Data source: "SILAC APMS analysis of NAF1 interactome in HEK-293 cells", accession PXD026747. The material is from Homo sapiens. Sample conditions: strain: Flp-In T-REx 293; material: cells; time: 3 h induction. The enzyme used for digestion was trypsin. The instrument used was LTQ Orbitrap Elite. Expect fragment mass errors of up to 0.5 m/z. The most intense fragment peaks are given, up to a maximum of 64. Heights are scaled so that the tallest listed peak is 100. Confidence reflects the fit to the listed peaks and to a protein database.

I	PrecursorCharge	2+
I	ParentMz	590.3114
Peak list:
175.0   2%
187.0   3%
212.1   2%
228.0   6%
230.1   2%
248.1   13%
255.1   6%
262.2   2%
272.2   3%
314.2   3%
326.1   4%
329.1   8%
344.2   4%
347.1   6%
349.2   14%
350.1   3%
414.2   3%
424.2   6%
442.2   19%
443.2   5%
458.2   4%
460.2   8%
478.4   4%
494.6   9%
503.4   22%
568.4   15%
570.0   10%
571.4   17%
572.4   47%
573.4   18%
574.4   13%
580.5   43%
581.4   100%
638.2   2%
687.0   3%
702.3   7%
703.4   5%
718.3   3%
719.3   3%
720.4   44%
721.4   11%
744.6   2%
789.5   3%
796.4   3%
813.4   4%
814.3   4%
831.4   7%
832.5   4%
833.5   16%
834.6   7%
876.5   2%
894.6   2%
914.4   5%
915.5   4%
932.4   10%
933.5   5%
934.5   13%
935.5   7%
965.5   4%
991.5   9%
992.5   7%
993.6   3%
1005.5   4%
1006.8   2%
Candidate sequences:
1. SSATIQNETPK[Label:2H(4)], 99%
Elemental formula: C48H78[2H]4N14O20
Calculated mass: 1178.6081 Da
Mass error: +0.1 ppm
Explained intensity: 57%
Protein match: Protein FAM76B (FAM76B, Q5HYJ3)
Residues: 207-217
Taxon: Homo sapiens
Observed mass: 1178.608 Da
Order not shown by the fragments: Q6-N7, P10-K11
Interpreted peaks:
- y2, 248.1
- y3, 349.2
- y4, 478.4
- y6, 720.4
- y7, 833.5
- y8, 934.5
- y9, 1005.5
- y9²⁺, 503.4
- b4, 347.1
- b5, 460.2
- b8, 831.4
- b9, 932.4
- y2-H2O, 230.1
- b4-H2O, 329.1
- b5-H2O, 442.2
- b6-NH3, 571.4
- b8-H2O, 813.4
- b9-H2O, 914.4
- precursor-H2O²⁺, 581.4
- y3 iso1, 350.1
- b5-H2O iso1, 443.2
- y6 iso1, 721.4
- b8 iso1, 832.5
- y7 iso1, 834.6
- b9 iso1, 933.5
- y8 iso1, 935.5